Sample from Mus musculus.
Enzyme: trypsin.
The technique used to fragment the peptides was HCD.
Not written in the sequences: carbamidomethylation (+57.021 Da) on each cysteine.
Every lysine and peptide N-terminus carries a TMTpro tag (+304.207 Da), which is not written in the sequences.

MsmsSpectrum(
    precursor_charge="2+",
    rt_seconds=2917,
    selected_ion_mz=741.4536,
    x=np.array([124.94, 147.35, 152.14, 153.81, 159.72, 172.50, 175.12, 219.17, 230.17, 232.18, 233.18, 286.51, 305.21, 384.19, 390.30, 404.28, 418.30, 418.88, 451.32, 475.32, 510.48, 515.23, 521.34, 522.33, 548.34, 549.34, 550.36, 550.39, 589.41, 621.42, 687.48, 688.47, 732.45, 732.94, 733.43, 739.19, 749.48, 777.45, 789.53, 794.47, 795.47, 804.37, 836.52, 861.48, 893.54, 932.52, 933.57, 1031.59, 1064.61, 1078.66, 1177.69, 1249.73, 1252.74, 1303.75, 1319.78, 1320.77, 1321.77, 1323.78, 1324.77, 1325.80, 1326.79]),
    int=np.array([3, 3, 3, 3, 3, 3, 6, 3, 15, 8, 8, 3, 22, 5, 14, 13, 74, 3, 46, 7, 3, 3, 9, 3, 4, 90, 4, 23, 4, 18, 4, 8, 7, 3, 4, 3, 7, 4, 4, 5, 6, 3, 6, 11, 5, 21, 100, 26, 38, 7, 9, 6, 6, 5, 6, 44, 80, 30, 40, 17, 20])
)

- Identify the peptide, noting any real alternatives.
  LMPSQAVK - very high, 99%

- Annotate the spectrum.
  whole tag: 305.21
int(PSQA): 384.19
a1: 390.30
b1: 418.30
y1: 451.32
a2: 521.34
b2: 549.34
y2: 550.39
y3: 621.42
parent-H2O 2+: 732.45
parent-NH3 2+: 732.94
b4: 733.43
y4: 749.48
y5: 836.52
b5: 861.48
b6: 932.52
y6: 933.57
b7: 1031.59
y7: 1064.61

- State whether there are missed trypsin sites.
  None were missed.

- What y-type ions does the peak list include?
  y1, y2, y3, y4, y5, y6 and y7.

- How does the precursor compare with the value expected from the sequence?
  We calculate m/z 741.4539, so the error is -0.4 ppm.